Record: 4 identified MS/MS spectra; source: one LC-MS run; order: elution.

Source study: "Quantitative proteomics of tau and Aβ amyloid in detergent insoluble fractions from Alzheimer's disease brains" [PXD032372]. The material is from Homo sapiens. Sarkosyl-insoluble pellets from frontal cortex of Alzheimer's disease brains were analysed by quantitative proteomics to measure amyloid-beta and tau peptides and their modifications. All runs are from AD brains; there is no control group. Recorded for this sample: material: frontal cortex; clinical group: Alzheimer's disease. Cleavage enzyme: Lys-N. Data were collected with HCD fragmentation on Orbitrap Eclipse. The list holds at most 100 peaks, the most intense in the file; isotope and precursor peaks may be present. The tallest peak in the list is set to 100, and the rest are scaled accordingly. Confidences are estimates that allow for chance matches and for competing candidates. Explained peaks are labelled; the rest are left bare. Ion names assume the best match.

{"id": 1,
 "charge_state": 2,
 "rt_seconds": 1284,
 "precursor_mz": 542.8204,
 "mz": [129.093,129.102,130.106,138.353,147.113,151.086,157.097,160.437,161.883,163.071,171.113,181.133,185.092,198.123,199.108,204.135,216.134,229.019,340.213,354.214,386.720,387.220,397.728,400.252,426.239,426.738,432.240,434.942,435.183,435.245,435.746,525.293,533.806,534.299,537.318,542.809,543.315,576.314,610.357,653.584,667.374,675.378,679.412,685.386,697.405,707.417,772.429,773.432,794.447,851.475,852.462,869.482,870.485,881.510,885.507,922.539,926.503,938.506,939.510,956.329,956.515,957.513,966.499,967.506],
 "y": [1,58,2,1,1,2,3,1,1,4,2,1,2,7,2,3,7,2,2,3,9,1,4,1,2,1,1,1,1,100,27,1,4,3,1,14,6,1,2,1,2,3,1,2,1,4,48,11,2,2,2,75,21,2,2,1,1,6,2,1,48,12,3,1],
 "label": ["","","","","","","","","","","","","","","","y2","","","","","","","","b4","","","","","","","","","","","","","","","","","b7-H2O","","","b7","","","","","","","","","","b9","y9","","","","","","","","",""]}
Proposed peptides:
1. KATVTPSPVKG | good
Elemental formula: C48H85N13O15
Calculated mass: 1083.6288 Da
Intensity explained: 2%
Backbone bonds with an ion: 4 of 10
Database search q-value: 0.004
Protein's organism: Homo sapiens
Neutral mass: 1083.626 Da
Apparently also in the isolation window: KSPPVRGSLSG, 2+, precursor 542.81. Ions: y2 163.071, b2 216.134, y6 576.314, y7 675.378, y8 772.429, y9 869.482, y10 956.515

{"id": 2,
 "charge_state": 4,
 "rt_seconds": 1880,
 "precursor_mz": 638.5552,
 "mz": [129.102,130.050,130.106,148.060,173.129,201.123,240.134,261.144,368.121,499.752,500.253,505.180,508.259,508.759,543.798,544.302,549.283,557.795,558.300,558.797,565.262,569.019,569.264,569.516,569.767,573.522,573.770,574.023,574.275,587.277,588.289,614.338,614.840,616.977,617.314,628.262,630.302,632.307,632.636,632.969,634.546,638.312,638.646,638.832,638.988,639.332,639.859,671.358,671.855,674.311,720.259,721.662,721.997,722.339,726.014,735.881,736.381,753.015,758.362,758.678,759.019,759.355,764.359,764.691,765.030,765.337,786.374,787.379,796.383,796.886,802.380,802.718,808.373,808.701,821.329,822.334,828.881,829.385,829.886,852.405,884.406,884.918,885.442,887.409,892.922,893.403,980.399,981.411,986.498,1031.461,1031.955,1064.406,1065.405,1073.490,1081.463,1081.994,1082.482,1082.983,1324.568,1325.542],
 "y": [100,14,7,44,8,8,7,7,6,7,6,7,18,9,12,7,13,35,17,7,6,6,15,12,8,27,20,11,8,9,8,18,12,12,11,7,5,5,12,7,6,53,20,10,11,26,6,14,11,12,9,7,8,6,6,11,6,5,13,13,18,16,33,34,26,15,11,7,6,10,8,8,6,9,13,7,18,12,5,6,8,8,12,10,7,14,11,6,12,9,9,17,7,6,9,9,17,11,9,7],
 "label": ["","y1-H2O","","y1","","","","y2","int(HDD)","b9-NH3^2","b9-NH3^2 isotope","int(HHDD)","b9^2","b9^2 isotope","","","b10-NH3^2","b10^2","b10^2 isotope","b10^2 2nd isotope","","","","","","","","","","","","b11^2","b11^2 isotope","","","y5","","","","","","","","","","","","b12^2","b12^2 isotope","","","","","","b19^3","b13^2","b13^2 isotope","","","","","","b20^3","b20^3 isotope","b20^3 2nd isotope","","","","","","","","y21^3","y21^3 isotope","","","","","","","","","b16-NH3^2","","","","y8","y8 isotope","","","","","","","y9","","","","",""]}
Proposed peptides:
1. KTVETRDGQVINETSQHHDDLE | firm
Elemental formula: C104H167N33O42
Calculated mass: 2550.1946 Da
Intensity explained: 33%
Backbone bonds with an ion: 11 of 21
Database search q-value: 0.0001
Protein's organism: Homo sapiens
Neutral mass: 2550.192 Da

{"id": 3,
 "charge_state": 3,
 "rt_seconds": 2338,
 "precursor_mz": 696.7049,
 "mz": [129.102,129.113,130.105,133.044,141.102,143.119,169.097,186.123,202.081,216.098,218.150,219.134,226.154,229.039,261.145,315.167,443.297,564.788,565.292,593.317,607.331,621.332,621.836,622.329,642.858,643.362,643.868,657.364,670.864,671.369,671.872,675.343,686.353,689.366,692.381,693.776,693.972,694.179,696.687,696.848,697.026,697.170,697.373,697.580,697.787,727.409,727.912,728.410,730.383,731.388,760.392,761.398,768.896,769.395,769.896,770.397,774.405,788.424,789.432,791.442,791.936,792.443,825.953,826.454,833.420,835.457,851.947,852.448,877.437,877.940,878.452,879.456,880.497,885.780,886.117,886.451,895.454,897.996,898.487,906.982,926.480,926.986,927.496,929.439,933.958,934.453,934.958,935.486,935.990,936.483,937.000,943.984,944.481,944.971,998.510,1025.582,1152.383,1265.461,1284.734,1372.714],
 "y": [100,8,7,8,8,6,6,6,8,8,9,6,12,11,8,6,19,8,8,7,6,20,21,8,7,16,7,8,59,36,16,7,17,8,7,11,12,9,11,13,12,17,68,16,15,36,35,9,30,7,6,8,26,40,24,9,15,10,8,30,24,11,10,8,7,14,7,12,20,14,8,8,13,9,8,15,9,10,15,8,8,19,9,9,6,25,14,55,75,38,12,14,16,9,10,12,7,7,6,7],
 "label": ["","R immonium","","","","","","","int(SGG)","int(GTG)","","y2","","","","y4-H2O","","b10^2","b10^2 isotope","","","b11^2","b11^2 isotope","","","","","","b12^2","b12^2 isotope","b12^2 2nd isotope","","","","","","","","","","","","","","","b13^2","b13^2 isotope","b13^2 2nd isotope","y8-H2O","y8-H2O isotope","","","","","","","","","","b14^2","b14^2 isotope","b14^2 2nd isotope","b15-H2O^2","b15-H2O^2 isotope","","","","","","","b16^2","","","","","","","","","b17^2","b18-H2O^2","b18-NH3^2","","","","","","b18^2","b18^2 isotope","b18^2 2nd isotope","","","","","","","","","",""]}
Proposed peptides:
1. KDKGTGREQQIVIQSSGGLS | good
Elemental formula: C86H150N28O32
Calculated mass: 2087.0971 Da
Intensity explained: 39%
Backbone bonds with an ion: 8 of 19
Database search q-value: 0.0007
Protein's organism: Homo sapiens
Neutral mass: 2087.093 Da

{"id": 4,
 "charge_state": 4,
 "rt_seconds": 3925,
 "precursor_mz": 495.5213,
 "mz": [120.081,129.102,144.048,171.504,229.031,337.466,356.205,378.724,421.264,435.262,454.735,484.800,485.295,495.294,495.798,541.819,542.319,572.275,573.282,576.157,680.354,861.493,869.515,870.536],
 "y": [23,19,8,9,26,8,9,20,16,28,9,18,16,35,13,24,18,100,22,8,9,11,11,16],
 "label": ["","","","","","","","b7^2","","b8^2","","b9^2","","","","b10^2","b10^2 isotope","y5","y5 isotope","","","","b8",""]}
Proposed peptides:
1. KTRAADLLVNPLDPRNAD | good
Elemental formula: C84H143N27O28
Calculated mass: 1978.0596 Da
Intensity explained: 51%
Backbone bonds with an ion: 5 of 17
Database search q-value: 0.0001
Protein's organism: Homo sapiens
Neutral mass: 1978.056 Da